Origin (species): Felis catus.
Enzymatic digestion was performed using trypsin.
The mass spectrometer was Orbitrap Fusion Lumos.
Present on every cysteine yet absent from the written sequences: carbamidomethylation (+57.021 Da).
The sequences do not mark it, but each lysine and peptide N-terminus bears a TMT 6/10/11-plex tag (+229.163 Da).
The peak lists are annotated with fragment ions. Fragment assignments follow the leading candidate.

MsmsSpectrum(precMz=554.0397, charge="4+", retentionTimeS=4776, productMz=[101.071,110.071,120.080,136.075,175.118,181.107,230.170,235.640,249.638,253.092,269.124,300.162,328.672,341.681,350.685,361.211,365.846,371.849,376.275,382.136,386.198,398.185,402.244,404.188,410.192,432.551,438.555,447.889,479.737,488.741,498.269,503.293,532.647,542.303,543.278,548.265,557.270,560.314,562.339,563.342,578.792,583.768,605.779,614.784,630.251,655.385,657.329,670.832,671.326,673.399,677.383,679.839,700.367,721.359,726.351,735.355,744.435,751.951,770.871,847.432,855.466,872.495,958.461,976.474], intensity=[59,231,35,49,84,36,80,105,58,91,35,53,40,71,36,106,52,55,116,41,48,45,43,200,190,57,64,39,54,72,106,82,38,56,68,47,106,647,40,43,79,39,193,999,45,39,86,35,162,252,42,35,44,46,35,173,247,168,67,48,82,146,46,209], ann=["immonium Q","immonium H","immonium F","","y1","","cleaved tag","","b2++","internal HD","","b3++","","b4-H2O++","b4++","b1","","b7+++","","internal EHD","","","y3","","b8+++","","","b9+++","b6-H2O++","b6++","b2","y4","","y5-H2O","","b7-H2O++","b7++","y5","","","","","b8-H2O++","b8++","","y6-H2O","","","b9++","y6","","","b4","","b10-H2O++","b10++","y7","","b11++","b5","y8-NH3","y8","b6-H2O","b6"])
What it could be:
  MHTTFEHDIQALGTQVR (prob. 0.99)
Modifications: only the fixed ones | Molecular formula: C93[13C]4H154N27[15N]O29S | Monoisotopic mass: 2212.1262 Da | Bonds covered: 15 of 16 | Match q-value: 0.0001 | Organism: Felis catus | Residues the ladder does not order: Q15-V16